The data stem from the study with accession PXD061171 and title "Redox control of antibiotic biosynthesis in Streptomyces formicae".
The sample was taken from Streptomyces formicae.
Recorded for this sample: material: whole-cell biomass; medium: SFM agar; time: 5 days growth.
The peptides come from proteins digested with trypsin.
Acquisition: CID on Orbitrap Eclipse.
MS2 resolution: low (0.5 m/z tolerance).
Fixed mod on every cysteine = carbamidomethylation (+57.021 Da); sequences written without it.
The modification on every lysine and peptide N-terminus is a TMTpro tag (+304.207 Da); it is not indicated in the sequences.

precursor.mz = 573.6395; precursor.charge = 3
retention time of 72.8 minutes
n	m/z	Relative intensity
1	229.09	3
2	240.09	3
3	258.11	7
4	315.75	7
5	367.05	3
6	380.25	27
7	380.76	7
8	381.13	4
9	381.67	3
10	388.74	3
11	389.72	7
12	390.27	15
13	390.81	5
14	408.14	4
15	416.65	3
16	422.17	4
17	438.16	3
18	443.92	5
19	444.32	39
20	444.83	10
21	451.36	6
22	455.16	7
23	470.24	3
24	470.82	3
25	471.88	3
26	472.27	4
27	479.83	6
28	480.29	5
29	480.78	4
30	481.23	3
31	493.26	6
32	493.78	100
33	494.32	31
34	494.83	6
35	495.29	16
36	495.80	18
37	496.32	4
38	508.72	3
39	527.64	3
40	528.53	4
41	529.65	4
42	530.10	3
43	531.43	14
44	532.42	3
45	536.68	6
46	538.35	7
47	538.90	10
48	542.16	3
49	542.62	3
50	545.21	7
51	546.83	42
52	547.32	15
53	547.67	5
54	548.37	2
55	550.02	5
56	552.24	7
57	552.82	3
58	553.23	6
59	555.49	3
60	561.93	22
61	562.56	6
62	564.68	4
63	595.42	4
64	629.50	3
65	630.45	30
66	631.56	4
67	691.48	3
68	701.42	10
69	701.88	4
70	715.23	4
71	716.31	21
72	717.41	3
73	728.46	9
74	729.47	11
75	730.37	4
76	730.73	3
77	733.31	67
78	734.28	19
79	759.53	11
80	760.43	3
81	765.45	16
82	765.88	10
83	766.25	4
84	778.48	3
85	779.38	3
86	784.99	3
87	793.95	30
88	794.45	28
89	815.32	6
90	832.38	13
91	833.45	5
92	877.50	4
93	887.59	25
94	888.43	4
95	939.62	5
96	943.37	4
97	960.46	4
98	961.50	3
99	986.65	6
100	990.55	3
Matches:
1) LIVEQVYDHQGN, probability 99%
Modifications: only the fixed ones | Calculated monoisotopic mass: 1717.8960 Da | Mass error: +0.4 ppm | Matched intensity: 50% | Bond coverage: 9 of 11 | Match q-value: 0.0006 | Observed mass: 1717.897 Da | Cleavage: one end was not made by the enzyme | Order not fixed by the main ion series: L1-I2, Y7-D8
Peak assignments: 380.25 b4++ | 390.27 a1+ | 444.32 b5++ | 455.16 y4+ | 493.78 b6++ | 531.43 b2+ | 532.42 b2+ iso1 | 552.24 y5-H2O+ | 630.45 b3+ | 631.56 b3+ iso1 | 701.42 b9++ | 716.31 y6-NH3+ | 717.41 y6-NH3+ iso1 | 733.31 y6+ | 734.28 y6+ iso1 | 759.53 b4+ | 760.43 b4+ iso1 | 765.45 b10++ | 793.95 b11++ | 832.38 y7+ | 833.45 y7+ iso1 | 887.59 b5+ | 888.43 b5+ iso1 | 960.46 y8+ | 986.65 b6+